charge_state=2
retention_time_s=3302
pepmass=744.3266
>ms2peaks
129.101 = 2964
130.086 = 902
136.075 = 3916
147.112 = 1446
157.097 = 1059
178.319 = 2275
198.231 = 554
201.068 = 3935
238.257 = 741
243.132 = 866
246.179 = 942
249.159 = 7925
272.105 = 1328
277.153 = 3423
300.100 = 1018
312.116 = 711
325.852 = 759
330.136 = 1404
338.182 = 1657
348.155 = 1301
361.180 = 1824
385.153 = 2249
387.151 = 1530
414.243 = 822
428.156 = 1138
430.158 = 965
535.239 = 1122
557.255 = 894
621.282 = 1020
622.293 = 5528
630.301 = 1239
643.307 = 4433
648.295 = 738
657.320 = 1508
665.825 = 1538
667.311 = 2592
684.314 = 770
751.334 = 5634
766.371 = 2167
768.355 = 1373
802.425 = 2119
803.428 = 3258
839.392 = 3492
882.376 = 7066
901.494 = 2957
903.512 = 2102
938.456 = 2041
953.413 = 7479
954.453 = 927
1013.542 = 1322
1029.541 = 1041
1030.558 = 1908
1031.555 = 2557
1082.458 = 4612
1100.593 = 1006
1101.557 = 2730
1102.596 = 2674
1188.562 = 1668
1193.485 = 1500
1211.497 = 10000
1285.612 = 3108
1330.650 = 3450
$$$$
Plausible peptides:
#1 YLEEAMEGGFGER: very strong, 99%
Modified residues: none
Calculated mass: 1486.6398 Da
Matched intensity: 41%
Residues the ladder does not order: Y1-L2, G8-F10, G11-R13
Marked peaks: 1211.50 = y11 | 249.16 = a2 | 953.41 = y9 | 882.38 = y8 | 751.33 = y7 | 622.29 = y6 | 1082.46 = y10 | 136.08 = imm Y | 277.15 = b2 | 361.18 = y3 | 1193.49 = y11-H2O | 535.24 = b4 | 243.13 = internal LE

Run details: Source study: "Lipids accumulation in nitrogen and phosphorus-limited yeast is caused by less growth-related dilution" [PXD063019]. The study covers Yarrowia lipolytica and Rhodotorula toruloides. Conditions of this sample: strain: IFO0880; material: cells; method: label-free data-dependent acquisition, Orbitrap Fusion Lumos. The enzyme used for digestion was trypsin. Frag. method: HCD.